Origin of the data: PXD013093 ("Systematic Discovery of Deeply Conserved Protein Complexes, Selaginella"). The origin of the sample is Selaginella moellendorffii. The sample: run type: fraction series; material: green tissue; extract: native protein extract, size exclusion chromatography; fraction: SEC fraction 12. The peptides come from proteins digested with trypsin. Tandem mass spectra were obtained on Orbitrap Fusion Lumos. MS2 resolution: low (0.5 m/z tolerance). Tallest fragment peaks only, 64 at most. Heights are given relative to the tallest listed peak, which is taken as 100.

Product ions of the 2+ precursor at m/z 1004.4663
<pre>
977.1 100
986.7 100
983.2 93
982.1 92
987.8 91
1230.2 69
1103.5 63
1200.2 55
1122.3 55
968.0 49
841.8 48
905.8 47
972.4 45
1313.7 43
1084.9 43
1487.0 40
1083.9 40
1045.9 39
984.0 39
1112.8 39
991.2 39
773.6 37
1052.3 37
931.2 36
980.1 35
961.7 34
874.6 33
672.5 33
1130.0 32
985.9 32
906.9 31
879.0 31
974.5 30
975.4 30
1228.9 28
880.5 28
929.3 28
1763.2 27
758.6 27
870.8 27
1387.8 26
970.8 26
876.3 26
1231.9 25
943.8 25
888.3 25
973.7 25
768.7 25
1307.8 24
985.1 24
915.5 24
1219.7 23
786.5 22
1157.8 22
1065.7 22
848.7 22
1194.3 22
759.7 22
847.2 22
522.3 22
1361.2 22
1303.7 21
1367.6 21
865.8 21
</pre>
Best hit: (+42.01)-M(+15.99)EALLM(+15.99)DFSQFVEFAR
How sure: probable
Alternative assignments: -
Mods: acetylation on the N-terminus, oxidation on M1 and oxidation on M6; Molecular formula: C90H134N20O28S2; Precursor mass error: +3.1 ppm; Bonds covered: 5 of 15; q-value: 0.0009; Order not fixed by the main ion series: M1-S9, E13-F14, A15-R16
Fragment annotation:
768.7: y6
1112.8: b9
1228.9: y10-NH3
1387.8: b11
1487.0: b12
1763.2: b14